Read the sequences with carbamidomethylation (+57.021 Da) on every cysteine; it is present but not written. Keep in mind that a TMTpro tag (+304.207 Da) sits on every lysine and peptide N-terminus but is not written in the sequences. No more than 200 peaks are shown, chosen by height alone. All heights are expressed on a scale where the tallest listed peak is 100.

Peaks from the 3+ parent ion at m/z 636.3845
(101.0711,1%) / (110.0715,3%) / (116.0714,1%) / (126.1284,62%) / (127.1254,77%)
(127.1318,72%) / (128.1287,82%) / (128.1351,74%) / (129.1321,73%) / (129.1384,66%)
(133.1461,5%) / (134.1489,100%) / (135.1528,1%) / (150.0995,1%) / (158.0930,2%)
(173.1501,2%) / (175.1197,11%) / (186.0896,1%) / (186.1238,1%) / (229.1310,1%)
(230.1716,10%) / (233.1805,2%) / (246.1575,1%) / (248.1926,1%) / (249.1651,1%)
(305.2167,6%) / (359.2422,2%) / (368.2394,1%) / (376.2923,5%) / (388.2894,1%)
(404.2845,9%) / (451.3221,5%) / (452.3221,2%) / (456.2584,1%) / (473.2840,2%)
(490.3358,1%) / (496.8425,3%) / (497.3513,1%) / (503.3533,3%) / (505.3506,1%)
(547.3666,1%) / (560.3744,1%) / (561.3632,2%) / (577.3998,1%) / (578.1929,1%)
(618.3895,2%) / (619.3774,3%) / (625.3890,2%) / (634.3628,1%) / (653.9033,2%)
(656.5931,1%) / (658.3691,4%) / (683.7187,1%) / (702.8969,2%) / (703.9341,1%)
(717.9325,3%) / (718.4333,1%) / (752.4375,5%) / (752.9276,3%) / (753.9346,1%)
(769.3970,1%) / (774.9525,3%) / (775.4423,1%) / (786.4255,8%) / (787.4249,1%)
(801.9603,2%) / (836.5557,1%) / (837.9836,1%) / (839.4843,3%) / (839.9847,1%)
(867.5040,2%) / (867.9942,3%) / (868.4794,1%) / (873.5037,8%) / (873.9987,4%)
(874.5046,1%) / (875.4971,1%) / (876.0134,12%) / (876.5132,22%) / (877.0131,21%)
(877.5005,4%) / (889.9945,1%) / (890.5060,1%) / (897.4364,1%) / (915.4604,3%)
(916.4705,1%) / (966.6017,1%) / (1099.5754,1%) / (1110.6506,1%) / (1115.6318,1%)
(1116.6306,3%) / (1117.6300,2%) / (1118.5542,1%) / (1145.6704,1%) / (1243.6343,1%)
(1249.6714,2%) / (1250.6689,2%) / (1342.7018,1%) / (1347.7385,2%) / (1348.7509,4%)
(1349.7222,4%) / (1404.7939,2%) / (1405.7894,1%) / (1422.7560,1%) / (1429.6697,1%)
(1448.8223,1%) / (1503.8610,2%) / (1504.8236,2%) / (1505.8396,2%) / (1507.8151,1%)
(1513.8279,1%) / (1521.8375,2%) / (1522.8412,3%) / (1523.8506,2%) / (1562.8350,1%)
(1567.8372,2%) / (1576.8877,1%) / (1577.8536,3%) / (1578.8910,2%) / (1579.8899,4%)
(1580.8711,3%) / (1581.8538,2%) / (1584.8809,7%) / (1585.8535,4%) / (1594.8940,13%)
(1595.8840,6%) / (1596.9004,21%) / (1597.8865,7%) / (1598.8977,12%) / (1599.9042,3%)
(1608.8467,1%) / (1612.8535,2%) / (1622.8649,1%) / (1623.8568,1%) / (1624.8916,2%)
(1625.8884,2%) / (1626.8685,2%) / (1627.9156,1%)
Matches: {"VVGKEQGQNLAR": 0.99}
Modifications: only the fixed ones
Calculated monoisotopic mass: 1906.1245 Da
Error: +3.7 ppm
Matched intensity: 71%
Bonds covered: 11 of 11
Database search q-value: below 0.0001
Fragment ions: y(1) (175.1197); y(2) (246.1575); y(3) (359.2422); y(4) (473.2840); y(6) (658.3691); y(7) (786.4255); y(8) (915.4604); y(10) (1404.7939); y(10)(2+) (702.8969); y(11) (1503.8610); y(11)(2+) (752.4375); b(1) (404.2845); b(2) (503.3533); b(3) (560.3744); b(4)(2+) (496.8425); b(5)(2+) (561.3632); b(6)(2+) (625.3890); b(7)(2+) (653.9033); b(8)(2+) (717.9325); b(9)(2+) (774.9525); y(1)-NH3 (158.0930); y(2)-NH3 (229.1310); y(4)-NH3 (456.2584); y(7)-NH3 (769.3970); a(1) (376.2923); internal-GKE (619.3774); Imm-Q (101.0711); cleaved tag (305.2167); reporter ion (126.1284); reporter ion (127.1254); reporter ion (127.1318); reporter ion (128.1287); reporter ion (128.1351); reporter ion (129.1321); reporter ion (129.1384); reporter ion (133.1461); reporter ion (134.1489); reporter ion (135.1528); b(8)(2+) iso1 (718.4333); y(7) iso1 (787.4249); y(8) iso1 (916.4705); y(10) iso1 (1405.7894)

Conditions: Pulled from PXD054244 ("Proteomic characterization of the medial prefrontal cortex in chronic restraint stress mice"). The sample material stems from Mus musculus. The sample: material: medial prefrontal cortex. Protease: trypsin. The spectra were recorded on Orbitrap Fusion Lumos.